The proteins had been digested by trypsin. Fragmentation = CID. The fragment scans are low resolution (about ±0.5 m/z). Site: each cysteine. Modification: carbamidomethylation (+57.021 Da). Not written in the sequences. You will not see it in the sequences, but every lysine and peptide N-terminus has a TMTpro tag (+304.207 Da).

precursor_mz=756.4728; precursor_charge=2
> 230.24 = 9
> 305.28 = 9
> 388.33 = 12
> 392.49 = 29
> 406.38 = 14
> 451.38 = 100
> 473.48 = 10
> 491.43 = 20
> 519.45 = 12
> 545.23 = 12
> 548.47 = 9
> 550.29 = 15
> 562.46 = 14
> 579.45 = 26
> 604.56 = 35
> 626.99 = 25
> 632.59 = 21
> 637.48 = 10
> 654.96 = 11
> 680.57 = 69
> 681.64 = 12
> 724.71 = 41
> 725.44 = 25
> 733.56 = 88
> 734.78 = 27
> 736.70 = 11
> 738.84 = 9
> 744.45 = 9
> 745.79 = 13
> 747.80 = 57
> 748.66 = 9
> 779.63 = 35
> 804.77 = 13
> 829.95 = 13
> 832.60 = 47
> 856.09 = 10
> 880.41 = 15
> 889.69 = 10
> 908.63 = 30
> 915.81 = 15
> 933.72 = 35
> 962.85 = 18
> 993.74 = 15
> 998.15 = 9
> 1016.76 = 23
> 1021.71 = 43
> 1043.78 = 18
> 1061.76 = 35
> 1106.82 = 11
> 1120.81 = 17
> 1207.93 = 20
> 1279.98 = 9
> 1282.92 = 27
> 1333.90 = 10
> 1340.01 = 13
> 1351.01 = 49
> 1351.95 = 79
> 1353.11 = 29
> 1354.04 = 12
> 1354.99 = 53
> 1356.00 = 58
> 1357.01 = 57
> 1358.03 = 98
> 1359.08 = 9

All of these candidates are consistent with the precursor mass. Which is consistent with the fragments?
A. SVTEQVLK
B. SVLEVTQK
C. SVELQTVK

SVLEVTQK (B). b and y ion matches: 6 for A, 14 for B and 10 for C.

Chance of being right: 99%
Explained peaks:
  392.49 b1
  451.38 y1
  473.48 b2-H2O
  491.43 b2
  562.46 y2-NH3
  579.45 y2
  604.56 b3
  680.57 y3
  681.64 y3 13C
  733.56 b4
  747.80 precursor-H2O^2
  779.63 y4
  832.60 b5
  908.63 y5
  933.72 b6
  1021.71 y6
  1043.78 b7-H2O
  1061.76 b7
  1120.81 y7